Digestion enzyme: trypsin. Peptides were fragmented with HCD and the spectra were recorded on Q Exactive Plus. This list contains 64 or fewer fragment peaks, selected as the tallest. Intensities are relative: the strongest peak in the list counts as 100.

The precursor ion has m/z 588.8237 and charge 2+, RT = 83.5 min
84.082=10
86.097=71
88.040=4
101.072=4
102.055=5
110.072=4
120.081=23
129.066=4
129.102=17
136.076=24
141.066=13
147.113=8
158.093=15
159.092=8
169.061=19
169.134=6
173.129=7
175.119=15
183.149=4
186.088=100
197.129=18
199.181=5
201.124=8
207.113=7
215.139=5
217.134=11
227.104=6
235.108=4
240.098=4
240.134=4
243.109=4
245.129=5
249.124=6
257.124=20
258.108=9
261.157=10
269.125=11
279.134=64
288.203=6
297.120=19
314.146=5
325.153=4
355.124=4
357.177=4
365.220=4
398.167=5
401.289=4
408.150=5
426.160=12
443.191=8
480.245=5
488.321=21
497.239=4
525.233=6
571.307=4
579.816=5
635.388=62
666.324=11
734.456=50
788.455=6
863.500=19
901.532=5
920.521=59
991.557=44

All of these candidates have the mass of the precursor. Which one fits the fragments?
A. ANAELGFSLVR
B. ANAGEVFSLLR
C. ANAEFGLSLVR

B
Series b and y, matched ions: 5 for A, 13 for B and 5 for C.

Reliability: 99%
Matched peaks:
| m/z | ion |
|---|---|
| 186.088 | b2 |
| 86.097 | immonium L/I |
| 635.388 | y5 |
| 920.521 | y8 |
| 734.456 | y6 |
| 991.557 | y9 |
| 120.081 | immonium F |
| 488.321 | y4 |
| 257.124 | b3 |
| 169.061 | b2-NH3 |
| 297.120 | b4-NH3 |
| 863.500 | y7 |
| 175.119 | y1 |
| 158.093 | a2 |
| 426.160 | b5-NH3 |
| 258.108 | internal-AGE |
| 201.124 | internal-SL |
| 443.191 | b5 |
| 173.129 | internal-SL-CO |
| 207.113 | internal-FS-CO |
| 288.203 | y2 |
| 525.233 | b6-NH3 |
| 102.055 | immonium E |
| 579.816 | precursor-H2O++ |
| 314.146 | b4 |
| 240.098 | b3-NH3 |
| 129.066 | internal-AG |
| 235.108 | internal-FS |
| 401.289 | y3 |
| 101.072 | internal-AG-CO |
| 357.177 | internal-AGEV |
| 243.109 | internal-NAG |